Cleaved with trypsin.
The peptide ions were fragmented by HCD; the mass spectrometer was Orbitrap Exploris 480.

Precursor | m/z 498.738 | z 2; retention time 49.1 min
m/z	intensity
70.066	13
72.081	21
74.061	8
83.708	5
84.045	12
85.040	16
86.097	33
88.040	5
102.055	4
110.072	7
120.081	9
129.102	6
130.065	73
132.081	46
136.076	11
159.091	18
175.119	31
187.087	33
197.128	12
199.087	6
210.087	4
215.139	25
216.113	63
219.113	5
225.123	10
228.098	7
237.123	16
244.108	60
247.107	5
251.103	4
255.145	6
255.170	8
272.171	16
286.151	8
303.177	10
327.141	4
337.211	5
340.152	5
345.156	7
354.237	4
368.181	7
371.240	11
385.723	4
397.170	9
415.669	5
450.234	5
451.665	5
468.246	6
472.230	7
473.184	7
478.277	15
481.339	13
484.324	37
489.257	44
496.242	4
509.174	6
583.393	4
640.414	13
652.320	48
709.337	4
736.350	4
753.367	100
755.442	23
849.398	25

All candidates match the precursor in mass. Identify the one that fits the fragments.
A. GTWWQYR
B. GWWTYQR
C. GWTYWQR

C, i.e. GWTYWQR.

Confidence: 99%
Peak identities: 753.37 y5, 216.11 a2, 244.11 b2, 652.32 y4, 489.26 y3, 175.12 y1, 159.09 imm W, 84.05 imm Q-NH3, 136.08 imm Y, 303.18 y2, 286.15 y2-NH3, 74.06 imm T, 345.16 b3, 472.23 y3-NH3, 368.18 y5-H2O 2+, 327.14 b3-H2O
Probable second peptide in the scan: ELDGVLVPR [z=2] - 272.17 y2, 371.24 y3, 484.32 y4, 583.39 y5, 640.41 y6, 755.44 y7